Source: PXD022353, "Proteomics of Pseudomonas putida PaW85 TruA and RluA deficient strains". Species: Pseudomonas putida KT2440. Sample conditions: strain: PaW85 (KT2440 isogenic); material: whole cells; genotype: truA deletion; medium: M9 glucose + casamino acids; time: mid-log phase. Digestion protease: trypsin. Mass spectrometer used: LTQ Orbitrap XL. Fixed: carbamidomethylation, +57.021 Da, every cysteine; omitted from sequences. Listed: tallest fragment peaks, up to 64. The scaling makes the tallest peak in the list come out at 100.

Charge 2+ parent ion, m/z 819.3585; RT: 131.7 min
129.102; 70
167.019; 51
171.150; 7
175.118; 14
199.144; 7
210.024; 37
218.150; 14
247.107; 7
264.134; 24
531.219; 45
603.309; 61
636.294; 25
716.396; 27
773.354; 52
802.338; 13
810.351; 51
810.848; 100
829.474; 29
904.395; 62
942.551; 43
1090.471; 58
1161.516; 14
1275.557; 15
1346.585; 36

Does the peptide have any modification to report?
No, there is none to report.

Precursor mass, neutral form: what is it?
A neutral mass of 1636.702 Da follows from (m/z − 1.00728) × 2.

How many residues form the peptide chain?
Residue count: 13.

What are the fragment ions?
175.118: y1, 264.134: a2, 531.219: b5-NH3, 636.294: y5, 773.354: y6, 810.351: precursor-H2O^2+, 810.848: precursor-NH3^2+, 904.395: y7, 1090.471: y8, 1161.516: y9, 1275.557: y10, 1346.585: y11

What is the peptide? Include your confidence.
QYANAWMHCGMIR
Assignment confidence: 0.99

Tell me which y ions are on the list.
y1, y5, y6, y7, y8, y9, y10 and y11.

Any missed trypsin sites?
The peptide contains none.